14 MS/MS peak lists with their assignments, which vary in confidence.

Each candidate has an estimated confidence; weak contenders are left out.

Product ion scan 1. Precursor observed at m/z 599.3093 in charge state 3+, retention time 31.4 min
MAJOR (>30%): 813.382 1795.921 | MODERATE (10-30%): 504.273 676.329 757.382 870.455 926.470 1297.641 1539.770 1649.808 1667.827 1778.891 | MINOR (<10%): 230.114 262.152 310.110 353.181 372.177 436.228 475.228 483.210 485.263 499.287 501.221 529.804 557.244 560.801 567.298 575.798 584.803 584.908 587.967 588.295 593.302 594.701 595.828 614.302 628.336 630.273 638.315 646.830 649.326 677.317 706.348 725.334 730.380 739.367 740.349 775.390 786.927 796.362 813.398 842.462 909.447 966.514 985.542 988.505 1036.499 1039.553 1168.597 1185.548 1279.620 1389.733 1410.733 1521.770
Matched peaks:
* 262.152 = y2
* 372.177 = internal ELE
* 485.263 = internal LEEI
* 499.287 = b4
* 501.221 = internal ELEE
* 504.273 = y4
* 560.801 = b9²⁺
* 575.798 = y9-H2O²⁺
* 584.803 = y9²⁺
* 593.302 = parent-H2O³⁺
* 628.336 = b5
* 638.315 = b10-NH3²⁺
* 646.830 = b10²⁺
* 649.326 = y10²⁺
* 676.329 = y5
* 739.367 = b6-H2O
* 740.349 = b6-NH3
* 757.382 = b6
* 796.362 = y6-NH3
* 813.382 = y6
* 842.462 = a7
* 870.455 = b7
* 909.447 = y7-NH3
* 926.470 = y7
* 966.514 = b8-NH3
* 1039.553 = y8
* 1168.597 = y9
* 1279.620 = y10-H2O
* 1297.641 = y10
* 1410.733 = y11
* 1521.770 = y12-H2O
* 1539.770 = y12
* 1649.808 = y13-H2O
* 1667.827 = y13
* 1795.921 = parent
Best candidate: KQELEEILHD[Carbamidomethyl]LESR (confidence 0.75)
Observed mass: 1794.906 Da

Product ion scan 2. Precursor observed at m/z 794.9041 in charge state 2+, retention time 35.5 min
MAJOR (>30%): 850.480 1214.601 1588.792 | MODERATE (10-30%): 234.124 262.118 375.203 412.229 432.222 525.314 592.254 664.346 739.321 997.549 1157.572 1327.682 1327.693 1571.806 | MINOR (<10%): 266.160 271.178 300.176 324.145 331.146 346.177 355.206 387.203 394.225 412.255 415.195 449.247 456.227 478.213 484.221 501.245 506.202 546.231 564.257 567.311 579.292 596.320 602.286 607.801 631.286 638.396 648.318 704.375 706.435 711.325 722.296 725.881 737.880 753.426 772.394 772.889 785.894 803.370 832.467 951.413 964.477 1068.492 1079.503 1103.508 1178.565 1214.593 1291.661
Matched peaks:
* 234.124 = a2
* 262.118 = b2
* 266.160 = y2-H2O
* 331.146 = internal LGC[Carbamidomethyl]
* 355.206 = y3
* 375.203 = b3
* 412.229 = y4
* 432.222 = b4
* 478.213 = internal FLGC[Carbamidomethyl]
* 525.314 = y5
* 564.257 = a5
* 567.311 = internal PDIIGA
* 579.292 = y10²⁺
* 592.254 = b5
* 607.801 = y11²⁺
* 638.396 = y6
* 664.346 = y12²⁺
* 711.325 = a6
* 737.880 = y13²⁺
* 739.321 = b6
* 753.426 = y7
* 785.894 = parent-H2O²⁺
* 832.467 = y8-H2O
* 850.480 = y8
* 951.413 = b8
* 997.549 = y9
* 1157.572 = y10
* 1214.601 = y11
* 1327.682 = y12
* 1588.792 = parent
Best candidate: [Carbamidomethyl]-GFLGC[Carbamidomethyl]FPDIIGAHK (confidence 0.90)
Bonds covered: 11 of 13
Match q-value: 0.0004
Observed mass: 1587.794 Da
Order not shown by the fragments: A12-K14

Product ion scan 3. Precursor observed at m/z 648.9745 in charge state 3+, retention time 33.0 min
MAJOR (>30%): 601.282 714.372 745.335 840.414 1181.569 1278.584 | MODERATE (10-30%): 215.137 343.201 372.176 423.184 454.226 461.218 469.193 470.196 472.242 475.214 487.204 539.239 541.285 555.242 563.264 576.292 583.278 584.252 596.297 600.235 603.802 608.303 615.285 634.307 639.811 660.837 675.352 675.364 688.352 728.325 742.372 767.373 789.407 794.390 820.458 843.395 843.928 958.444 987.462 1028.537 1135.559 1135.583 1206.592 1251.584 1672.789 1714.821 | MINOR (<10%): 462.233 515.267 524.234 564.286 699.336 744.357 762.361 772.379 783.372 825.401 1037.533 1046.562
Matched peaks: none
Best candidate: not identified
Observed mass: 1943.902 Da

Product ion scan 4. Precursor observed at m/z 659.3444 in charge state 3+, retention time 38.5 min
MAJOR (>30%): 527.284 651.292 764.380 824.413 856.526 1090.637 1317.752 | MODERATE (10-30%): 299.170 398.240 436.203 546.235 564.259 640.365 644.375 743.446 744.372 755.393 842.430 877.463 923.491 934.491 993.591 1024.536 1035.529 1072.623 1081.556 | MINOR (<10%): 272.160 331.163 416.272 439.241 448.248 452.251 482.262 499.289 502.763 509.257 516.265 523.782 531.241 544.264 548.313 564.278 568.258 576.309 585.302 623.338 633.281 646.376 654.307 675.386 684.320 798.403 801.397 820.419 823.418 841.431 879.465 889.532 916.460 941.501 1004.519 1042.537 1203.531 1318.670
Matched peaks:
* 272.160 = internal TGL
* 299.170 = b2
* 331.163 = y3-H2O
* 398.240 = b3
* 436.203 = y4
* 439.241 = y8²⁺
* 499.289 = a4
* 509.257 = y10-H2O²⁺
* 527.284 = b4
* 564.259 = y5
* 623.338 = b5-NH3
* 633.281 = y6-H2O
* 640.365 = b5
* 651.292 = y6
* 755.393 = b6
* 764.380 = y7
* 824.413 = b7-H2O
* 842.430 = b7
* 877.463 = y8
* 916.460 = y9-H2O
* 923.491 = b8-H2O
* 934.491 = y9
* 941.501 = b8
* 1024.536 = b9-H2O
* 1035.529 = y10
* 1042.537 = b9
* 1081.556 = b10-H2O
* 1318.670 = y13-H2O
Best candidate: [Carbamidomethyl]-LQVELDSVTGLLSQSDSK (confidence 0.70)
Observed mass: 1975.011 Da

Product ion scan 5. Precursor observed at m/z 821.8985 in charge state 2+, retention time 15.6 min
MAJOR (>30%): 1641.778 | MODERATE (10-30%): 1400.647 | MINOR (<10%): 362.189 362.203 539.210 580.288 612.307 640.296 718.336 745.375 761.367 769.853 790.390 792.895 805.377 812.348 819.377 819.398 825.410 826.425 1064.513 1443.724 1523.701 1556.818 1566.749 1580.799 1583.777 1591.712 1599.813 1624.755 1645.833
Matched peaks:
* 362.189 = b3-H2O
* 580.288 = b5
* 718.336 = y5
* 819.377 = y6
* 1400.647 = y11
Best candidate: NKHEAMITDLE[Carbamidomethyl]ER (confidence 0.15); else NKHEAMITDLEE[Carbamidomethyl]R (confidence 0.15); else NKHEAMITD[Carbamidomethyl]LEER (confidence 0.10)
These differ only in where the modification sits.
Observed mass: 1641.782 Da

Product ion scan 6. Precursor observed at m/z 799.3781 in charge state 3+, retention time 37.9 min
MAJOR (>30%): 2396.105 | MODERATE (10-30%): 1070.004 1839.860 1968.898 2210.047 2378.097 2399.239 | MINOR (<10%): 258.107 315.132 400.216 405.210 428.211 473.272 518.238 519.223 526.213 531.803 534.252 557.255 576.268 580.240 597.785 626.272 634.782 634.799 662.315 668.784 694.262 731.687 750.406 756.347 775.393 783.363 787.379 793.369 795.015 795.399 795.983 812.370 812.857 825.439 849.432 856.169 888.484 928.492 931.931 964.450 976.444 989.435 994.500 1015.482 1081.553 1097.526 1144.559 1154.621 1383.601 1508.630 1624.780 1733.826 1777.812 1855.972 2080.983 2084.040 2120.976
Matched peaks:
* 258.107 = b3
* 315.132 = b4
* 400.216 = a5
* 405.210 = y3
* 428.211 = b5
* 534.252 = y4
* 557.255 = b6
* 626.272 = b7-H2O
* 634.799 = y10²⁺
* 662.315 = y5
* 756.347 = y12²⁺
* 775.393 = y6
* 793.369 = parent-H2O³⁺
* 888.484 = y7
* 976.444 = y16-NH3²⁺
* 1070.004 = y18²⁺
* 1508.630 = b14
* 1624.780 = y13
* 1839.860 = y15
* 1968.898 = y16
* 2120.976 = b19
* 2210.047 = y19
* 2396.105 = parent
Best candidate: DAAGLESQLQDTQELLQEETR, carrying a sodium ion in place of a proton (+21.982 Da) at an undetermined site (confidence 0.90)
Observed mass: 2395.112 Da

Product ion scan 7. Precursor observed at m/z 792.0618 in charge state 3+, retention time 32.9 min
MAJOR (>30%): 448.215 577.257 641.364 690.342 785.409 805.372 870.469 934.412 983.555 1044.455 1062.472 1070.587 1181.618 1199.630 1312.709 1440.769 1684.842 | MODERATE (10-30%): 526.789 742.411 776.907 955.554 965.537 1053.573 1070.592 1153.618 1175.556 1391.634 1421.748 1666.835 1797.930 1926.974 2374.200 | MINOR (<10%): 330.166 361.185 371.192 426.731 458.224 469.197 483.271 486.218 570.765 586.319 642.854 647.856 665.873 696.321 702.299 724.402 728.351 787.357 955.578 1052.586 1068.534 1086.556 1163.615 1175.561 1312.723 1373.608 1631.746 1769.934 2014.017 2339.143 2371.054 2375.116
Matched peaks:
* 330.166 = internal ISE
* 361.185 = y2
* 371.192 = internal ELQ
* 426.731 = b7-H2O²⁺
* 448.215 = y3
* 458.224 = internal QISE
* 483.271 = b8-H2O²⁺
* 486.218 = internal LQED
* 526.789 = b9-H2O²⁺
* 577.257 = y4
* 641.364 = b5
* 647.856 = b11-H2O²⁺
* 690.342 = y5
* 696.321 = y11²⁺
* 724.402 = b6-H2O
* 742.411 = b6
* 785.409 = b13²⁺
* 787.357 = y6-H2O
* 805.372 = y6
* 870.469 = b7
* 934.412 = y7
* 955.554 = a8
* 965.537 = b8-H2O
* 983.555 = b8
* 1044.455 = y8-H2O
* 1052.586 = b9-H2O
* 1062.472 = y8
* 1070.587 = b9
* 1175.556 = y9
* 1181.618 = b10-H2O
* 1199.630 = b10
* 1312.709 = b11
* 1373.608 = y11-H2O
* 1391.634 = y11
* 1440.769 = b12
* 1666.835 = b14-H2O
* 1684.842 = b14
* 1769.934 = a15
* 1797.930 = b15
* 1926.974 = b16
* 2014.017 = b17
Best candidate: IRELETQISELQEDLESE[Carbamidomethyl]R (confidence 0.70)
Observed mass: 2373.164 Da

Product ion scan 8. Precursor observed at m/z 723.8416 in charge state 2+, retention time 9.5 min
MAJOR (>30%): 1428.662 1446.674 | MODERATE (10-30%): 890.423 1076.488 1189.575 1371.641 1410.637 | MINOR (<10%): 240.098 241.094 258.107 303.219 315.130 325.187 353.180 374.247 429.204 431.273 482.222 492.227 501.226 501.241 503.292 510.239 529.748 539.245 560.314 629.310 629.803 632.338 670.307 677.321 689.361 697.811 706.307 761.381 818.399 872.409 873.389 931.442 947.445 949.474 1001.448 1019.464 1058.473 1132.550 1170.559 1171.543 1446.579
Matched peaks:
* 240.098 = b2-H2O
* 258.107 = b2
* 303.219 = y2
* 353.180 = b3-H2O
* 374.247 = y3
* 503.292 = y4
* 529.748 = y8-H2O²⁺
* 539.245 = b4-H2O
* 632.338 = y5
* 761.381 = y6
* 872.409 = y7-H2O
* 873.389 = y7-NH3
* 890.423 = y7
* 1058.473 = y8-H2O
* 1076.488 = y8
* 1189.575 = y9
* 1446.674 = parent
Best candidate: EQLE[Carbamidomethyl]EEEEAKR (confidence 0.70)
Observed mass: 1445.669 Da

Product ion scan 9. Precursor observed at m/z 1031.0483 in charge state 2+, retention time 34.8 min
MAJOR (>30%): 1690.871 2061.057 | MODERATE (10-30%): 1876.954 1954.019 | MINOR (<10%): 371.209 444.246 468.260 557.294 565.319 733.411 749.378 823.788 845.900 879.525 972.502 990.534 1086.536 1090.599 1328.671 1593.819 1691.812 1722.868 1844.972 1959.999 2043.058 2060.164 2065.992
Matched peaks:
* 371.209 = b3
* 468.260 = b4
* 557.294 = y5
* 565.319 = b5
* 733.411 = b7
* 972.502 = y10
* 1086.536 = y12
* 1328.671 = y14
* 1593.819 = y17
* 1690.871 = y18
* 1876.954 = y19
Best candidate: IAWPPPAELGGSGSALEE[Dehydrated]GIK (confidence 0.10); else IAWPPPAELGGSGSALE[Dehydrated]EGIK (confidence 0.10); else IAWPPPAELGGS[Dehydrated]GSALEEGIK (confidence 0.05); else IAWPPPAELGGSGS[Dehydrated]ALEEGIK (confidence 0.05)
These differ only in where the modification sits.
Observed mass: 2060.082 Da

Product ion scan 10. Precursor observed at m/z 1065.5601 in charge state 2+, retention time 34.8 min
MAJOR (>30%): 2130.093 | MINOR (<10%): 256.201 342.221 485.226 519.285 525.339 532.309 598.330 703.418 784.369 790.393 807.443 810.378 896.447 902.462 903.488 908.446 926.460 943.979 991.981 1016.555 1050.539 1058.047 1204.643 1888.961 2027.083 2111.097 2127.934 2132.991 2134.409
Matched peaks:
* 485.226 = b4
* 532.309 = y4
* 598.330 = b5
* 790.393 = y6
* 810.378 = b7-NH3
* 903.488 = y7
* 908.446 = b8-H2O
* 926.460 = b8
* 1016.555 = y8
* 1204.643 = y10
* 1888.961 = y16
* 2130.093 = parent
Best candidate: LQNELDNVSTLLEEAEK[Carbamidomethyl]K (confidence 0.25); else LQNELDNVSTLLEEAE[Carbamidomethyl]KK (confidence 0.15)
These differ only in where the modification sits.
Observed mass: 2129.106 Da

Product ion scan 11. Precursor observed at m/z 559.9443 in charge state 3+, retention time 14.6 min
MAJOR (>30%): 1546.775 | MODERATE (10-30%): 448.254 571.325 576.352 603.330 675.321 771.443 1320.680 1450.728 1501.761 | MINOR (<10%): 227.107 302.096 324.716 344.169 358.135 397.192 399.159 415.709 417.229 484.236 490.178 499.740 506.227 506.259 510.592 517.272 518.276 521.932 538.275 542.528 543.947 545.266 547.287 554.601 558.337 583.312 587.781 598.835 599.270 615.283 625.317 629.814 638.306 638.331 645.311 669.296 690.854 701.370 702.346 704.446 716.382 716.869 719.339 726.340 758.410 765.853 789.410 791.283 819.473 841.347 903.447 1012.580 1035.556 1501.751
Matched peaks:
* 302.096 = internal EDG
* 448.254 = y3
* 518.276 = y8²⁺
* 558.337 = y4-H2O
* 576.352 = y4
* 599.270 = internal PEDGLS
* 603.330 = y10²⁺
* 704.446 = y5
* 819.473 = y6
* 841.347 = b8-H2O
* 1035.556 = y8
* 1320.680 = y11
* 1546.775 = y13
Best candidate: MPEDGLSEDKKPFK[Carbamidomethyl] (confidence 0.45); else MPEDGLSEDKK[Carbamidomethyl]PFK (confidence 0.05)
These differ only in where the modification sits.
Observed mass: 1676.811 Da

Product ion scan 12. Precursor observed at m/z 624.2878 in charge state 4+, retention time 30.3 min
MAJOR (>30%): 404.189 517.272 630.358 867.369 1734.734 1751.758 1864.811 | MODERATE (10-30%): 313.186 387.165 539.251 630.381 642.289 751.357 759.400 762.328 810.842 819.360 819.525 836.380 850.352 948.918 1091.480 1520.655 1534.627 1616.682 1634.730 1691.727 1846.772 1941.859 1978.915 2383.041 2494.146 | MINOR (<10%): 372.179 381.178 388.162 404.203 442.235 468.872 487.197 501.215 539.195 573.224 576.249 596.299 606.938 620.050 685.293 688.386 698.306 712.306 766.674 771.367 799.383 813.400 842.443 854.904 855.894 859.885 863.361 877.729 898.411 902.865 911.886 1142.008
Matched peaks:
* 313.186 = b3
* 372.179 = internal LEE
* 387.165 = y3-NH3
* 404.189 = y3
* 517.272 = y4
* 630.358 = y5
* 759.400 = y6
* 813.400 = b7
* 842.443 = y7-H2O
* 1091.480 = y18²⁺
* 1520.655 = b13
* 1616.682 = b14-H2O
* 1634.730 = b14
* 1846.772 = b16-H2O
* 1864.811 = b16
* 2494.146 = parent
Best candidate: IAQLEEELEEEQGNTELINDR + a sodium ion in place of a proton (+21.982 Da) (site open) (confidence 0.40)
Observed mass: 2493.122 Da

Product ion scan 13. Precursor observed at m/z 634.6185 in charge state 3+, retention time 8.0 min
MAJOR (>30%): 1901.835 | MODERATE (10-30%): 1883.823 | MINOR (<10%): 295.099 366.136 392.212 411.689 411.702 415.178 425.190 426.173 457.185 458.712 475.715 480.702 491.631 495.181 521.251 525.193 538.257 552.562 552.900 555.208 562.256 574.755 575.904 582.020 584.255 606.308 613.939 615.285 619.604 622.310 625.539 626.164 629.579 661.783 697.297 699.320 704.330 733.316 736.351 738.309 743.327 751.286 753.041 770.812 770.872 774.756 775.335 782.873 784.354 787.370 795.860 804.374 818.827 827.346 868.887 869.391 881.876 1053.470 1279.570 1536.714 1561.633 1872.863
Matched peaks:
* 295.099 = b2
* 366.136 = b3
* 392.212 = y4
* 425.190 = b7²⁺
* 475.715 = b8²⁺
* 495.181 = b4
* 521.251 = y5
* 574.755 = b10-H2O²⁺
* 622.310 = y6
* 704.330 = y13²⁺
* 736.351 = y7
* 795.860 = y15-NH3²⁺
* 804.374 = y15²⁺
* 868.887 = y16²⁺
* 1053.470 = y10
* 1279.570 = y12
* 1536.714 = y14
* 1901.835 = parent
Best candidate: [Formyl]-HEAEKPETSENTETSGK (confidence 0.85)
Bonds covered: 11 of 16
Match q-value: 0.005
Observed mass: 1900.834 Da
Order not shown by the fragments: P6-E7, S9-E10, T14-K17

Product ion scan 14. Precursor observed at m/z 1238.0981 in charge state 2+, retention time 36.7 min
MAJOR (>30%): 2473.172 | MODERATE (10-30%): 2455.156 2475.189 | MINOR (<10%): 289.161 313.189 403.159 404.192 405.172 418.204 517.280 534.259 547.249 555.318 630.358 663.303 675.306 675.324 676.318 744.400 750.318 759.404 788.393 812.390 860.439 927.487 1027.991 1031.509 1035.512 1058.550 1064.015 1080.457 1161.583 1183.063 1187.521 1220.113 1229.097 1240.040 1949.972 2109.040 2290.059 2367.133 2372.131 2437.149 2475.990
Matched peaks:
* 289.161 = y2
* 403.159 = b4-H2O
* 418.204 = y3
* 534.259 = b5
* 547.249 = y4
* 663.303 = b6
* 675.306 = y5
* 750.318 = b7
* 788.393 = y6
* 1027.991 = y17²⁺
* 1229.097 = parent-H2O²⁺
* 2109.040 = y18-NH3
Best candidate: DFSALESQLQDT[Dehydrated]QELLQEENR (confidence 0.15); else DFSALESQLQD[Dehydrated]TQELLQEENR (confidence 0.10); else DFSALESQLQDTQE[Dehydrated]LLQEENR (confidence 0.05)
These differ only in where the modification sits.
Observed mass: 2474.182 Da

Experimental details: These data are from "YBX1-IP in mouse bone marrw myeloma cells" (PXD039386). Organism of origin: Mus musculus. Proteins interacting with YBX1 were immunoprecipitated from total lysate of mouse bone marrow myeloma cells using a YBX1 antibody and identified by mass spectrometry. Cell lysis, YBX1 immunoprecipitation, SDS-PAGE, in-gel reduction (DTT), alkylation (iodoacetamide) and trypsin digestion, peptide extraction with acetonitrile/formic acid; LC-MS/MS on Q Exactive HF. The peptides come from proteins digested with trypsin. These are CID spectra acquired on Q Exactive HF.